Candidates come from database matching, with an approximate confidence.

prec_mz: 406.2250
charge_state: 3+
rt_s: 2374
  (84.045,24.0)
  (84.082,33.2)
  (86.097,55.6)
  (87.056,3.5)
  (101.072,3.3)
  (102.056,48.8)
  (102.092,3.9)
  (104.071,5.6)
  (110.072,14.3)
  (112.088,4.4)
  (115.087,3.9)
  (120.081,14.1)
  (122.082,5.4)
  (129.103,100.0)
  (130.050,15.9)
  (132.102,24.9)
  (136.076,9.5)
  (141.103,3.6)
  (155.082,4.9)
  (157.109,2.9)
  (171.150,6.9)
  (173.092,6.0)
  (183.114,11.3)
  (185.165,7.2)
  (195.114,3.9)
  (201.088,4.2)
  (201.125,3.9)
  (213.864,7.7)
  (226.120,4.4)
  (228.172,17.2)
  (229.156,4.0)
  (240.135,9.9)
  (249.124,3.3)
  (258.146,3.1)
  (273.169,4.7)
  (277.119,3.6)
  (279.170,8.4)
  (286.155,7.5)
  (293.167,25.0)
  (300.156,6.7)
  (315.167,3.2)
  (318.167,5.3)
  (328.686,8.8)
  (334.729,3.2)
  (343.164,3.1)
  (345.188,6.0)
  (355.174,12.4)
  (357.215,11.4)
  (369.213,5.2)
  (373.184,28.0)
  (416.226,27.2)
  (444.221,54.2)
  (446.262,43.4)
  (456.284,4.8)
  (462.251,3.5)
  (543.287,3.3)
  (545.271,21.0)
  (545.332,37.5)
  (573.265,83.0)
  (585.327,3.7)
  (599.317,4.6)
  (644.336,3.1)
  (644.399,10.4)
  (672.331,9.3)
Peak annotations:
| m/z | ion |
|---|---|
| 132.102 | y1 |
| 318.167 | y3 |
| 446.262 | y4 |
| 545.332 | y5 |
| 273.169 | y5++ |
| 644.399 | y6 |
| 286.155 | b2 |
| 373.184 | b3 |
| 444.221 | b4 |
| 573.265 | b5 |
| 672.331 | b6 |
| 543.287 | b10++ |
| 300.156 | y3-H2O |
| 355.174 | b3-H2O |
| 345.188 | a3 |
| 416.226 | a4 |
| 545.271 | a5 |
| 644.336 | a6 |
| 173.092 | int AE-CO |
| 201.088 | int AE |
| 228.172 | int VK |
| 240.135 | int KE-H2O |
| 258.146 | int KE |
| 315.167 | int KEG |
| 357.215 | int VKE |
| 456.284 | int EVVK |
| 84.045 | imm. E-H2O |
| 84.082 | imm. K-NH3 |
| 86.097 | imm. L/I |
| 102.056 | imm. E |
| 112.088 | imm. R-NH3 |
Candidates:
1. RESAEVVKEGL | 99%
Theoretical neutral mass: 1215.6459 Da
Cleavages seen: 8 of 10
Protein match: Testis-specific Y-encoded-like protein 1 (TSPYL1, Q9H0U9)
Residues: 170-180
Taxon: Homo sapiens

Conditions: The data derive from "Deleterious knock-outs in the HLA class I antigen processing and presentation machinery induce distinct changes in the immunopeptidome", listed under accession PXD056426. Sampled organism(s): Homo sapiens. Experimental condition: strain: HAP1; material: cultured cells; extract: HLA class I immunopeptides (W6/32 immunoprecipitation). Peptides analyzed as is, no protease digest. Acquired on Q Exactive HF with HCD.